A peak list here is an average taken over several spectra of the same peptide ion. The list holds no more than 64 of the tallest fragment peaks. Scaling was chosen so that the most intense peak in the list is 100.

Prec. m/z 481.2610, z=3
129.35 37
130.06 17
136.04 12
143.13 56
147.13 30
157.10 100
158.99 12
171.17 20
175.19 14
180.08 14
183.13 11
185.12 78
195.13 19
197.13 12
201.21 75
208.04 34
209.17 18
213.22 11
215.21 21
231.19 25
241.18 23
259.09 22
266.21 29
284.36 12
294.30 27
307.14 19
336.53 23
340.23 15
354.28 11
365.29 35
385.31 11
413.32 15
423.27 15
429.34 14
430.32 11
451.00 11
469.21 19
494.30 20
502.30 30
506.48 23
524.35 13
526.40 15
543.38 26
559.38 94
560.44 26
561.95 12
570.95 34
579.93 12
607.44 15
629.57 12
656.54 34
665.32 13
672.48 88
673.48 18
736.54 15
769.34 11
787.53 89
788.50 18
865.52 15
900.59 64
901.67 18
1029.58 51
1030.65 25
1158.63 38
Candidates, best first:
#1 LAVEELDIGHAFK (prob. 99%)
Modifications: none | Molecular formula: C66H104N16O20 | Calculated monoisotopic mass: 1440.7613 Da
Peak annotations:
147.13 y1
157.10 a2
185.12 b2
266.21 b3-H2O
284.36 b3
294.30 y2
365.29 y3
385.31 a4 or y7-H2O 2+
413.32 b4
451.00 y8 2+
502.30 y4
506.48 y9-H2O 2+
524.35 b5-H2O
559.38 y5
560.44 y5 13C
579.93 y10 2+
629.57 y11 2+
672.48 y6
673.48 y6 13C
787.53 y7
788.50 y7 13C
865.52 b8-H2O
900.59 y8
901.67 y8 13C
1029.58 y9
1030.65 y9 13C
1158.63 y10

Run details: The sample comes from Zea mays. Fragmentation was carried out by HCD. Fragment tolerance: 0.5 m/z.